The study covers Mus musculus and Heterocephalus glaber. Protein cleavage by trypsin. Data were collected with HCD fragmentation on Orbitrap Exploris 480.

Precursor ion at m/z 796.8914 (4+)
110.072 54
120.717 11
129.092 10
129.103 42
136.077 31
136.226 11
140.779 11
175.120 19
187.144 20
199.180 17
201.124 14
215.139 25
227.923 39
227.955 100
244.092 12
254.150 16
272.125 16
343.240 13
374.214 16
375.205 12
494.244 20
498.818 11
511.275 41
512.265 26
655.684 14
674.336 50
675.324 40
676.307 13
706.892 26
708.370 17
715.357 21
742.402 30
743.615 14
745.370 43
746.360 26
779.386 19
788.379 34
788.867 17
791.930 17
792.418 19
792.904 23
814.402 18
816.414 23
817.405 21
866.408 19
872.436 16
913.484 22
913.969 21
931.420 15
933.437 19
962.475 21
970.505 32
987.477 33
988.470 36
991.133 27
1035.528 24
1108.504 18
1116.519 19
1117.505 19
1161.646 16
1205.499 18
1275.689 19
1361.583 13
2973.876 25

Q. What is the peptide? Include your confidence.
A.
#1 LTGVEAHALGLVNHAVDQNEEGNAAYHQAR [confident]

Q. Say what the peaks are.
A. 110.072 (Imm-H) | 674.336 (y(5)) | 745.370 (y(6)) | 511.275 (y(4)) | 987.477 (y(9)) | 970.505 (b(19)++) | 136.077 (Imm-Y) | 742.402 (b(15)++) | 706.892 (b(14)++) | 215.139 (b(2)) | 816.414 (y(7)) | 913.484 (b(18)++) | 187.144 (a(2)) | 494.244 (y(9)++) | 1275.689 (b(13)) | 175.120 (y(1)) | 1116.519 (y(10)) | 708.370 (b(7)) | 791.930 (b(16)++) | 254.150 (b(3)-H2O) | 374.214 (y(3)) | 1161.646 (b(12))

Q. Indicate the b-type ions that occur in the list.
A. b2, b7, b12, b13, b14, b15, b16, b18 and b19.

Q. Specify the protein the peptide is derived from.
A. Enoyl-CoA hydratase domain-containing protein 2, mitochondrial isoform X1 (Echdc2, A0AAX6QB20, Heterocephalus glaber), residues 208 to 237 (not unique: other genes encoding it, 1).